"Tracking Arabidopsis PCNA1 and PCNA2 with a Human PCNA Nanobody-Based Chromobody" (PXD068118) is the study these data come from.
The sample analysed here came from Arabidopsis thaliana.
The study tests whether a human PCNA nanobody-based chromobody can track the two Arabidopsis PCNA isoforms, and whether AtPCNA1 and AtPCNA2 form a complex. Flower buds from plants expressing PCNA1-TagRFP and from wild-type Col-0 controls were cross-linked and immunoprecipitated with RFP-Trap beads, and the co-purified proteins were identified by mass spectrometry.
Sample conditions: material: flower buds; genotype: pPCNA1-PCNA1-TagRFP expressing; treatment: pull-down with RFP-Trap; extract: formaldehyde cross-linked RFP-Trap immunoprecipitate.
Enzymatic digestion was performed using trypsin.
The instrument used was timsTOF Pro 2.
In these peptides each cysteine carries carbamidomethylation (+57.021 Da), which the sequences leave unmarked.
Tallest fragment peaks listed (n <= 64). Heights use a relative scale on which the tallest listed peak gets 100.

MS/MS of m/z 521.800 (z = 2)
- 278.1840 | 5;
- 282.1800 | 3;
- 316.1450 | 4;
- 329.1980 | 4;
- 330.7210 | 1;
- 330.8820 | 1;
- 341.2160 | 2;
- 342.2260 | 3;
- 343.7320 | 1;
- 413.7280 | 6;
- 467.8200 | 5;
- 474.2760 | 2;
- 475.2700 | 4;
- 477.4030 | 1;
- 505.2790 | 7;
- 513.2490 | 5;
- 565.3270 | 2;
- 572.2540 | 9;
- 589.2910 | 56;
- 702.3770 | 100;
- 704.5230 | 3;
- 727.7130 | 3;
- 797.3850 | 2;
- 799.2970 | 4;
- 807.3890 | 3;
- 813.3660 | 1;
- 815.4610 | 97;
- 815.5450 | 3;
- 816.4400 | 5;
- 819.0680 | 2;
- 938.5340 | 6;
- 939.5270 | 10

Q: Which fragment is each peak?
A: 474.2760: y4, 589.2910: y5, 702.3770: y6, 815.4610: y7, 341.2160: b3

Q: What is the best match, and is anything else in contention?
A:
  NILLN[Deamidated]EGIR | highly likely, 85%

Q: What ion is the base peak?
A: Peak m/z 702.3770 -> y6: the last 6 residues (LNEGIR), charge 1+.

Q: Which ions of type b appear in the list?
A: b3.

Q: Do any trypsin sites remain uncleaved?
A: No missed cleavages.

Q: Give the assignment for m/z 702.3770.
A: The m/z 702.3770 peak is y6, meaning the last 6 residues (LNEGIR), charge 1+.